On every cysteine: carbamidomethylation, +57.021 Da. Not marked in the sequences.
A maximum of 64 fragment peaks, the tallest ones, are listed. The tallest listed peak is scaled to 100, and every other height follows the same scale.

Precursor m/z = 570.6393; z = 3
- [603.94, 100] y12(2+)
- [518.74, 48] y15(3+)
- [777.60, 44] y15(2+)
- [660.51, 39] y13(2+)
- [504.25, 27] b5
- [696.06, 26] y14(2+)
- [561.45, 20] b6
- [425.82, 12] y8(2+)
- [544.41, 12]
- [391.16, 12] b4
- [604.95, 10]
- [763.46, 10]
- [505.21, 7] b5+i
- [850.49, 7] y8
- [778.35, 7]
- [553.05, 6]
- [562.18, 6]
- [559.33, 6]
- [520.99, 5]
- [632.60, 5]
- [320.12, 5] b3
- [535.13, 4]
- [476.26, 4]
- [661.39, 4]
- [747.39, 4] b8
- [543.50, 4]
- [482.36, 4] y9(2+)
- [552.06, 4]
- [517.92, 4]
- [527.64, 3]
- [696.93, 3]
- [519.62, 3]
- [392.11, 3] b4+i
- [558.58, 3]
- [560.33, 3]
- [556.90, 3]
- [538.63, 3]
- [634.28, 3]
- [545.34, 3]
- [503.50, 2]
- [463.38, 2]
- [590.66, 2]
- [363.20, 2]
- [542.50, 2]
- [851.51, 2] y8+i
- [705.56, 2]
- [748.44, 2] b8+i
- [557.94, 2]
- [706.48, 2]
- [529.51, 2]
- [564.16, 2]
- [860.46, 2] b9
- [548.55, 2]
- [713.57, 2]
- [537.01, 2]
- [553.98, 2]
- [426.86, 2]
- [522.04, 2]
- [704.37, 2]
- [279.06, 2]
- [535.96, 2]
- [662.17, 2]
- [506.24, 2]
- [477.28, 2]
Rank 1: GVYAIGDAIPGPMLAHK [99%]
Formula: C78H124N20O21S; Theoretical neutral mass: 1708.8971 Da; Intensity explained: 69%; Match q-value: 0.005; Neutral mass: 1708.896 Da; Residues whose order the peaks leave open: G1-V2, D7-A8, P10-K17

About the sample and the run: Enzymatic digestion was performed using trypsin. Peptides were fragmented with CID. Fragments were measured at unit resolution, so match them within 0.5 m/z.